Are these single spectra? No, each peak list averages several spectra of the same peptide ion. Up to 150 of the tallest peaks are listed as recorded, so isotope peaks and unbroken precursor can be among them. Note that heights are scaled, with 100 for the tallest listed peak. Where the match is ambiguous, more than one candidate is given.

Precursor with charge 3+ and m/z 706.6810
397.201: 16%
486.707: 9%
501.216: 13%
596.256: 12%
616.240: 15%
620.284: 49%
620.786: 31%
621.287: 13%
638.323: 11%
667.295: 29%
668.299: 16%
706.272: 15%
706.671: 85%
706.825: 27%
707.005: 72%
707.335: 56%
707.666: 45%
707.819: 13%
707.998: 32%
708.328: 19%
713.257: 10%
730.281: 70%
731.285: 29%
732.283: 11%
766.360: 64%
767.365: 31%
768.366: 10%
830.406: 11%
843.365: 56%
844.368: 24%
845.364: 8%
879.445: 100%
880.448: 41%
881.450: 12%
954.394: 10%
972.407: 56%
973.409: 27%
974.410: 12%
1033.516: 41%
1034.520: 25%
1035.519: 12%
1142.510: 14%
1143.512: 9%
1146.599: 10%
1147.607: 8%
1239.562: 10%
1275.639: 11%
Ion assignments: 501.216: y4; 616.240: y5; 730.281: y6; 843.365: y7; 972.407: y8; 486.707: y8++; 1142.510: y10; 1239.562: y11; 620.284: y11++; 830.406: y15++; 596.256: b5; 667.295: b6; 766.360: b7; 879.445: b8; 1033.516: b10; 1146.599: b11; 1275.639: b12; 638.323: b12++; 713.257: y6-NH3; 954.394: y8-H2O; 706.671: p+++; 397.201: int PGIE; 620.786: y11++ isotope; 621.287: y11++ 2nd isotope; 668.299: b6 isotope; 707.005: p+++ isotope; 707.335: p+++ 2nd isotope; 707.666: p+++ 3rd isotope; 731.285: y6 isotope; 732.283: y6 2nd isotope; 767.365: b7 isotope; 768.366: b7 2nd isotope; 844.368: y7 isotope; 845.364: y7 2nd isotope; 880.448: b8 isotope; 881.450: b8 2nd isotope; 973.409: y8 isotope; 974.410: y8 2nd isotope; 1034.520: b10 isotope; 1035.519: b10 2nd isotope; 1143.512: y10 isotope; 1147.607: b11 isotope
Candidates:
1. DLETHAVLPGIEINDC[+57.0215]GHK	0.99
Modified residues: carbamidomethylation on C16 | Molecular formula: C90H144N26O31S | Intensity explained: 92% | Bonds covered: 12 of 18 | Residues whose order the peaks leave open: D1-T4, C16-K19

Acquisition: The origin of the sample is Zea mays. Ions fragmented via CID.